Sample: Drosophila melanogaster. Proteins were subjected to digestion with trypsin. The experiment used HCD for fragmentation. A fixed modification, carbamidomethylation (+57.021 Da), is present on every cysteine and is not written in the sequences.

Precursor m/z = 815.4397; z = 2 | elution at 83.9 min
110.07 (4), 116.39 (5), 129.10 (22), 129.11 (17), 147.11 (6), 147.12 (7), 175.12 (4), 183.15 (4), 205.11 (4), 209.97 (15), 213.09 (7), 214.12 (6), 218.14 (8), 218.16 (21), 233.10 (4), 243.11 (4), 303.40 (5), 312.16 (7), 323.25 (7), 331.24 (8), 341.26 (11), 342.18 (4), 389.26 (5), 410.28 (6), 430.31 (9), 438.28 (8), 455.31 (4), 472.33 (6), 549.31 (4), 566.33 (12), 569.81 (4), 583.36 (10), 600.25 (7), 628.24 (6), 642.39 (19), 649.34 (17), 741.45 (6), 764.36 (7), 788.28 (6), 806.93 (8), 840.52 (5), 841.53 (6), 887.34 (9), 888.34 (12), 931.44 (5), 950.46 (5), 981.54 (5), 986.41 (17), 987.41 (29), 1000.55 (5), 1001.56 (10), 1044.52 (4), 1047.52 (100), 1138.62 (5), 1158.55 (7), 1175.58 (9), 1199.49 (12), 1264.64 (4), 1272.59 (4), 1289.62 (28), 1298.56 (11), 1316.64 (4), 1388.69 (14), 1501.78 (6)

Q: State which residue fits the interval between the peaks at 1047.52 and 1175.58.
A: Observed 128.06, residue mass 128.06, matched to glutamine (Q).

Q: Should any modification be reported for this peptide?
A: Modifications to report: none.

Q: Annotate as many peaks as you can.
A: y5+ at 649.34; y6+ +D at 764.36; y8+ +SV at 950.46; y9+ +P at 1047.52; y10+ +Q at 1175.58; y11+ +N at 1289.62; y12+ +V at 1388.69; y13+ +L at 1501.78; b5+ at 583.36; b9+ at 981.54; y10-NH3+ at 1158.55; y11-NH3+ at 1272.59; b5-NH3+ at 566.33; parent-NH3++ at 806.93

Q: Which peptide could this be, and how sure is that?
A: {"KLVNQPSVDMELTR": 0.99}